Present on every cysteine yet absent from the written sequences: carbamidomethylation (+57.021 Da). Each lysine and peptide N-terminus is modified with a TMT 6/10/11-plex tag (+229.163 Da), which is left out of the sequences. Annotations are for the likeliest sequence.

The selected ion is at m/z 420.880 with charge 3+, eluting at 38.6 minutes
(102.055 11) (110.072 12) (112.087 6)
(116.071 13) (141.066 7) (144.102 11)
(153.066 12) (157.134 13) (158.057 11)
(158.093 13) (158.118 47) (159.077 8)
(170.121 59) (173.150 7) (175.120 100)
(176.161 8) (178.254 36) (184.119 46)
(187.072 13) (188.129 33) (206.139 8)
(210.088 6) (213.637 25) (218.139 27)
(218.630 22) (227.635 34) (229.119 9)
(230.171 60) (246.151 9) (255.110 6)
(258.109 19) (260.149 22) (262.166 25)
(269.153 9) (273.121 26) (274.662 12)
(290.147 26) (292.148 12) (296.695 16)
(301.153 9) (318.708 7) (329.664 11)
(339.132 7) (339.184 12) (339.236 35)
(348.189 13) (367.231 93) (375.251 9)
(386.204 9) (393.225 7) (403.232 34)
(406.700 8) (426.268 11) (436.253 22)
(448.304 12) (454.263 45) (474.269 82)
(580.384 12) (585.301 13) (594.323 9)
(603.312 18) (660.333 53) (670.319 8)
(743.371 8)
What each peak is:
  175.120 y1
  367.231 b1
  474.269 y4
  230.171 tag ion
  660.333 y6
  184.119 b1²⁺
  454.263 b2
  339.236 a1
  403.232 y3
  227.635 b2²⁺
  290.147 y2
  273.121 y2-NH3
  436.253 b2-H2O
  218.630 b2-H2O²⁺
  258.109 int(GEA)
  603.312 y5
  158.093 y1-NH3
  187.072 int(GE)
  585.301 y5-H2O
  110.072 Imm-H
  292.148 b3-H2O²⁺
  329.664 b4²⁺
  426.268 a2
  102.055 Imm-E
  229.119 int(LD)
  386.204 y3-NH3
  301.153 b3²⁺
  594.323 b4-CH4SO
  743.371 y7-CH4SO
  159.077 int(GE-CO)
  112.087 Imm-R-NH3
Proposed peptide: HSM(ox)GEALDR
Match probability: 99%
Calculated monoisotopic mass: 1259.6131 Da
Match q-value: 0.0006
Organism: Desulfitobacterium hafniense
Precursor neutral mass: 1259.618 Da
Cleavage: one end was not made by the enzyme
Order not shown by the fragments: none

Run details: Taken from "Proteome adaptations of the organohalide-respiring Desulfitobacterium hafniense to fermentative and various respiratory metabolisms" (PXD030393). The sample was prepared from Desulfitobacterium hafniense DCB-2. Sample conditions: strain: DCB-2; material: cells; extract: OFF-Gel peptide fraction; fraction: 03. The digesting enzyme was trypsin. Precursors were fragmented using HCD; instrument: Orbitrap Fusion Lumos.